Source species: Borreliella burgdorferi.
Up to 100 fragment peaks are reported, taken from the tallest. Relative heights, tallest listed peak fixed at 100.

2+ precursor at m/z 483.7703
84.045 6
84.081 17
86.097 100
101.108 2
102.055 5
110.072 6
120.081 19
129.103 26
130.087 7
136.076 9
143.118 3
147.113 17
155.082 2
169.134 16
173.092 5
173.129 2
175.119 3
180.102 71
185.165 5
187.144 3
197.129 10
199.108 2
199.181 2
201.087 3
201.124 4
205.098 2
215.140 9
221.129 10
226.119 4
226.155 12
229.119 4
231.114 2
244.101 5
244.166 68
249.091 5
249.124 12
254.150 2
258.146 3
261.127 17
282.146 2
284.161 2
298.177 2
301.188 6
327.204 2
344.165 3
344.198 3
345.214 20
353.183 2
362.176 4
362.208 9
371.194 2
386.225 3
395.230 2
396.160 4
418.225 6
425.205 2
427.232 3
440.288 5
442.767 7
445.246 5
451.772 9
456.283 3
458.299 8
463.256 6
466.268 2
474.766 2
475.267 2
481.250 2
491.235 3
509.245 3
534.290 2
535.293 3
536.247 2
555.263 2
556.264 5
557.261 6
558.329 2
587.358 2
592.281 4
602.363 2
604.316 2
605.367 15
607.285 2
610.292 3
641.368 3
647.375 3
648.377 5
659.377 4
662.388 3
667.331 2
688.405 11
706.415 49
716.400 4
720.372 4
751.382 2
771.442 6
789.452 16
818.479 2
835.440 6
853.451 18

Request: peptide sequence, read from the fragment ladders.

The neutral mass calculated from the precursor m/z 483.7703 and charge 2+ is 965.526 Da.

The y ladder begins at 19.018 (water plus a proton) and is read from the C-terminus:
y1 147.113: +128.095 = K
y2 244.166: +97.053 = P
y3 345.214: +101.048 = T
y4 458.299: +113.085 = L/I
y5 605.367: +147.068 = F
y6 706.415: +101.048 = T
y7 853.451: +147.036 = M(+15.99)
Gap between the last y ion and the whole peptide (MH+): 113.08 = L/I

The b series goes from the N-terminus, and its starting value is a proton (1.007):
b2 261.127: +260.120 = maybe L/I + M(+15.99), or P + Y; order not shown
b3 362.176: +101.049 = T
b4 509.245: +147.069 = F

The match is the peptide LM[+15.9949]TFLTPK. Its calculated mass is 965.526 Da. The steps do not tell L from I, so the letters chosen there are not shown by the ladders.

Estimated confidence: very strong, 99%
Interpreted peaks: imm(L/I) at 86.097, y2 at 244.166, y6 at 706.415, y1-H2O at 129.103, y3 at 345.214, imm(F) at 120.081, y7 at 853.451, b2 at 261.127, imm(K-NH3) at 84.081, y1 at 147.113, y7-CH4SO at 789.452, y5 at 605.367, y2-H2O at 226.155, int(TF) at 249.124, y6-H2O at 688.405, int(TF-CO) at 221.129, b2-CH4SO at 197.129, int(TFL) at 362.208, int(LT) at 215.140, precursor-CH4SO++ at 451.772, y4 at 458.299, y1-NH3 at 130.087, y7-H2O at 835.440, y7-H2O++ at 418.225, int(TFLT) at 463.256, b4-CH4SO at 445.246, y4-H2O at 440.288, int(M[+15.9949]T) at 249.091, b3 at 362.176, int(M[+15.9949]TF) at 396.160, b6-CH4SO at 659.377, y7++ at 427.232, b3-H2O at 344.165, b4 at 509.245, int(TFL-H2O) at 344.198, int(LT-CO) at 187.144, b4-H2O at 491.235, b3-CH4SO at 298.177, y7-CH4SO++ at 395.230, precursor-H2O++ isotope at 475.267, precursor-H2O++ at 474.766, int(TP) at 199.108, y3-H2O at 327.204, int(TF-H2O) at 231.114, b5-H2O at 604.316, imm(K) at 101.108, y5-H2O at 587.358, b5-CH4SO at 558.329, a4 at 481.250